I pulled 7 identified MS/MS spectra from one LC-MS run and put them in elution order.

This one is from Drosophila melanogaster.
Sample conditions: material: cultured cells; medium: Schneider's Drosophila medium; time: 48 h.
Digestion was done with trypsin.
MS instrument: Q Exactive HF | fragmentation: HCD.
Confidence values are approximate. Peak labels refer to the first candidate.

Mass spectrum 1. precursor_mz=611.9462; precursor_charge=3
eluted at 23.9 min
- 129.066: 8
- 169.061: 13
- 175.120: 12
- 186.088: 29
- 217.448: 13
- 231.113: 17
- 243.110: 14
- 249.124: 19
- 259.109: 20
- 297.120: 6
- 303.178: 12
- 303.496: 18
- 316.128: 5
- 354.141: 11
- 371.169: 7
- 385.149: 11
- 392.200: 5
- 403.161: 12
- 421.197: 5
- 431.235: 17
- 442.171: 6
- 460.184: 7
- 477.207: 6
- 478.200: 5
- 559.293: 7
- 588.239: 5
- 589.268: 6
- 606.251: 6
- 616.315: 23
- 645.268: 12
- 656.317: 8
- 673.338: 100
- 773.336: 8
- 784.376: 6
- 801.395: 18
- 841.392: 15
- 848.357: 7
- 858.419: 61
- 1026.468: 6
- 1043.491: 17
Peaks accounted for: 175.120 [y1], 186.088 [GQ internal], 243.110 [GQG internal], 249.124 [a2], 259.109 [b2-H2O], 303.178 [y2], 316.128 [b3-H2O], 371.169 [GQGQ internal], 403.161 [b4-H2O], 421.197 [y8-NH3^2+], 431.235 [y3], 460.184 [b5-H2O], 478.200 [b5], 559.293 [y4], 588.239 [b6-H2O], 606.251 [b6], 616.315 [y5], 645.268 [b7-H2O], 656.317 [y6-NH3], 673.338 [y6], 784.376 [y7-NH3], 801.395 [y7], 841.392 [y8-NH3], 848.357 [b9], 858.419 [y8], 1026.468 [y10-NH3], 1043.491 [y10]
Sequence: EFGSGQGQGQGQGGQQQR
Estimated confidence: confident
Close rivals: none
Explained intensity: 78% | Bonds covered: 12 of 17 | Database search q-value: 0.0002 | Precursor neutral mass: 1832.817 Da | Order not fixed by the main ion series: E1-G5, G7-Q8

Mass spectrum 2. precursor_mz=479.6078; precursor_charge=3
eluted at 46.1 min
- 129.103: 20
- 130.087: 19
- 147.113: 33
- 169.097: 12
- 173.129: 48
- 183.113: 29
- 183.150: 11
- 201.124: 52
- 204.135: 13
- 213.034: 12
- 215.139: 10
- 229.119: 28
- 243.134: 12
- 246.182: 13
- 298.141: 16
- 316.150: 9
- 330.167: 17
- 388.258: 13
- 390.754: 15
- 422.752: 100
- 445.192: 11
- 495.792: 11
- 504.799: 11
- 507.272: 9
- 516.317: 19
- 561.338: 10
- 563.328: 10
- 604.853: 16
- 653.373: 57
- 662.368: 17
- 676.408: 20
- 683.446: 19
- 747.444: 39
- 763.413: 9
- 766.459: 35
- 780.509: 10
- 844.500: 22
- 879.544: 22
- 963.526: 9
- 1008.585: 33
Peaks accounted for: 129.103 [y1-H2O], 130.087 [y1-NH3], 147.113 [y1], 201.124 [a2], 215.139 [IE-CO internal], 229.119 [b2], 243.134 [IE internal], 246.182 [y2], 298.141 [b3-H2O], 316.150 [b3], 330.167 [SIE internal], 388.258 [y4], 445.192 [DSIE internal], 495.792 [y9-H2O^2+], 504.799 [y9^2+], 516.317 [y5], 561.338 [y10^2+], 604.853 [y11^2+], 653.373 [y6], 662.368 [y12^2+], 766.459 [y7], 879.544 [y8], 1008.585 [y9]
Sequence: LDSIELLHQAAVK
Estimated confidence: confident
Close rivals: none
Explained intensity: 55% | Bonds covered: 11 of 12 | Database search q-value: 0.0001 | Precursor neutral mass: 1435.802 Da | Order not fixed by the main ion series: none

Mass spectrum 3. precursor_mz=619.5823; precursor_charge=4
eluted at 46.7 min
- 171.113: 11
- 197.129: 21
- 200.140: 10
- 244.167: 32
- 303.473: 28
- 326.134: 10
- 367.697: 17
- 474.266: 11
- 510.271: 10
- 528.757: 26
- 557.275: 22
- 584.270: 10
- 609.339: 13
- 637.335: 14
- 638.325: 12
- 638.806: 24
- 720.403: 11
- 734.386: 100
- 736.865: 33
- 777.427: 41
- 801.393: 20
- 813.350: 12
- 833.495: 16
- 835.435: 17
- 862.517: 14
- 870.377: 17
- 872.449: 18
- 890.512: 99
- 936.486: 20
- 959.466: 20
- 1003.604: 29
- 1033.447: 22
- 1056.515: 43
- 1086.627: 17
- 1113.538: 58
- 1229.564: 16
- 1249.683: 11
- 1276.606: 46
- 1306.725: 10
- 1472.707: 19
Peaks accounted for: 171.113 [b2], 197.129 [PV internal], 244.167 [y2], 510.271 [y4], 528.757 [y9^2+], 557.275 [y10^2+], 609.339 [b6], 638.325 [y5], 638.806 [y11^2+], 736.865 [y13^2+], 777.427 [b8], 801.393 [y6], 862.517 [a9], 890.512 [b9], 959.466 [y8], 1003.604 [b10], 1056.515 [y9], 1113.538 [y10], 1276.606 [y11], 1472.707 [y13]
Sequence: IGSITHPALIPVYGPSAYQHEPK
Estimated confidence: confident
Close rivals: none
Explained intensity: 60% | Bonds covered: 13 of 22 | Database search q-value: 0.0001 | Precursor neutral mass: 2474.300 Da | Order not fixed by the main ion series: I1-G2, S3-H6, P7-A8, P11-V12, S16-A17, H20-E21, P22-K23

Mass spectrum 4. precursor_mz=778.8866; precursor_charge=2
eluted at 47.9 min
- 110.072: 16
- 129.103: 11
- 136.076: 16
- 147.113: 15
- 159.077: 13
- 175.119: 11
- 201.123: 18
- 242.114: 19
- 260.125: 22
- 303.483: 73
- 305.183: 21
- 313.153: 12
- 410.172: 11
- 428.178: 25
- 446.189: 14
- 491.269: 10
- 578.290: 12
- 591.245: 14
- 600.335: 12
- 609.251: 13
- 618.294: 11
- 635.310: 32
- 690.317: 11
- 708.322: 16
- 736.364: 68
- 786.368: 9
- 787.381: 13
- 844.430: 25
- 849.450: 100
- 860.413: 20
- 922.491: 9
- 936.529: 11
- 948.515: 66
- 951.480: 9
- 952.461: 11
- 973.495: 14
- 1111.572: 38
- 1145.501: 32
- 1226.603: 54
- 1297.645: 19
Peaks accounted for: 129.103 [y1-H2O], 136.076 [Imm-Y], 147.113 [y1], 159.077 [b2], 201.123 [y2-NH3], 242.114 [b3-H2O], 260.125 [b3], 305.183 [y3], 313.153 [b4-H2O], 428.178 [b5-H2O], 446.189 [b5], 491.269 [y4], 578.290 [y5], 591.245 [b6-H2O], 609.251 [b6], 618.294 [y6-NH3], 635.310 [y6], 690.317 [b7-H2O], 708.322 [b7], 736.364 [y7], 849.450 [y8], 948.515 [y9], 1111.572 [y10], 1226.603 [y11], 1297.645 [y12]
Sequence: TGTADYVITGSWSAK
Estimated confidence: confident
Close rivals: none
Explained intensity: 70% | Bonds covered: 12 of 14 | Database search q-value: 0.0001 | Precursor neutral mass: 1555.759 Da | Order not fixed by the main ion series: T1-G2, S13-A14

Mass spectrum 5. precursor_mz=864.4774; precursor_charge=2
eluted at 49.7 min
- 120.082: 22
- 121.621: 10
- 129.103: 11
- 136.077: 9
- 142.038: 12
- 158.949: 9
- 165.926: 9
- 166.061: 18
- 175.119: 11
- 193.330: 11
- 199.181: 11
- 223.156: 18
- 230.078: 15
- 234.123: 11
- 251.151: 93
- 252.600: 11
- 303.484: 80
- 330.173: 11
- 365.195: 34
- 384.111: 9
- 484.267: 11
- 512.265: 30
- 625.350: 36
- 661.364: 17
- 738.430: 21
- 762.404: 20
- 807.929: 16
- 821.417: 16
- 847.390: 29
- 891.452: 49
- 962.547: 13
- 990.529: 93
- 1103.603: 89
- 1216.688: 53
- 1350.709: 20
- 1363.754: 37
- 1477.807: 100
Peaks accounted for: 120.082 [Imm-F], 175.119 [y1], 223.156 [a2], 251.151 [b2], 365.195 [b3], 484.267 [a4], 512.265 [b4], 625.350 [b5], 661.364 [y7], 738.430 [b6], 762.404 [y8], 807.929 [y15^2+], 891.452 [y9], 990.529 [y10], 1103.603 [y11], 1216.688 [y12], 1363.754 [y13], 1477.807 [y14]
Sequence: LHNFLIVETTAGGISR
Estimated confidence: confident
Close rivals: none
Explained intensity: 70% | Bonds covered: 10 of 15 | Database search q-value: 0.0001 | Precursor neutral mass: 1726.940 Da | Order not fixed by the main ion series: T10-S15

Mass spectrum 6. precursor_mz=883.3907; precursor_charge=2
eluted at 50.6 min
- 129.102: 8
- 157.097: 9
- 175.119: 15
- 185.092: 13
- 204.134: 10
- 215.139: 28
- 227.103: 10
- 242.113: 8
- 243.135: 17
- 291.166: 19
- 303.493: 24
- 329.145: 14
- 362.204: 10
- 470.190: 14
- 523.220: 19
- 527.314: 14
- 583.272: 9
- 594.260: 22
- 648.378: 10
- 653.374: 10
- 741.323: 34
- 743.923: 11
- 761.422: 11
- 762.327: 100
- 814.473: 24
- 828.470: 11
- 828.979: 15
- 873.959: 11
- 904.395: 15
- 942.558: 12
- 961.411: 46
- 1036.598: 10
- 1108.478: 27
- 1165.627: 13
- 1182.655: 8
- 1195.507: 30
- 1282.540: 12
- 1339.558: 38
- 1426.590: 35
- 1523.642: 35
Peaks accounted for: 129.102 [y1-H2O], 157.097 [PS-CO internal], 185.092 [PS internal], 204.134 [y2], 215.139 [a2], 227.103 [EP internal], 242.113 [PSG internal], 243.135 [b2], 291.166 [y3], 329.145 [PSGS internal], 362.204 [y4], 523.220 [y5], 594.260 [y6], 741.323 [y7], 762.327 [y15^2+], 904.395 [y8], 961.411 [y9], 1108.478 [y10], 1195.507 [y11], 1282.540 [y12], 1339.558 [y13], 1426.590 [y14], 1523.642 [y15]
Sequence: IEPSGSSFGYFAC[+58.0055]ASGK
Estimated confidence: probable
Close rivals: none
Precursor neutral mass: 1764.767 Da

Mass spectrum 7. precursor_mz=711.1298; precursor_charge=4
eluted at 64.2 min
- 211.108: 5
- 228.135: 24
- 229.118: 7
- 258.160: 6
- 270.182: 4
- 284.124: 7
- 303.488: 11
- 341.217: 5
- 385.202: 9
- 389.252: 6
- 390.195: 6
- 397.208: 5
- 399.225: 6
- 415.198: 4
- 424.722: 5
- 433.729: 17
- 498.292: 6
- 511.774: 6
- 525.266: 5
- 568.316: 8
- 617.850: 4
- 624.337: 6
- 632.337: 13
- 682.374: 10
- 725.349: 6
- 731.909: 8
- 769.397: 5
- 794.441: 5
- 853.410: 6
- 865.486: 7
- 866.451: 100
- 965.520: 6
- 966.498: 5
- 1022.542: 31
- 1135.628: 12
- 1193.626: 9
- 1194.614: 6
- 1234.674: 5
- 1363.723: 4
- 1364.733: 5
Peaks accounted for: 211.108 [b2-NH3], 228.135 [b2], 229.118 [VE internal], 270.182 [VIG internal], 284.124 [PGE internal], 341.217 [b3], 385.202 [y7^2+], 389.252 [y3], 397.208 [LPGE internal], 399.225 [EVIG internal], 415.198 [WVE internal], 424.722 [y8-H2O^2+], 433.729 [y8^2+], 511.774 [y10^2+], 525.266 [PGELGA internal], 568.316 [y11^2+], 617.850 [y12^2+], 624.337 [b6], 632.337 [y6], 682.374 [y13^2+], 731.909 [y14^2+], 769.397 [y7], 794.441 [b8], 865.486 [b9], 866.451 [y8], 965.520 [y9], 1022.542 [y10], 1135.628 [y11], 1193.626 [b13]
Sequence: INLPGELGAAEGAWVEVIGVPHGADTLR
Estimated confidence: confident
Close rivals: none
Explained intensity: 84% | Bonds covered: 16 of 27 | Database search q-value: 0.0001 | Precursor neutral mass: 2840.490 Da | Order not fixed by the main ion series: I1-N2, P4-E6, L7-G8, A10-A13, G23-D25, T26-R28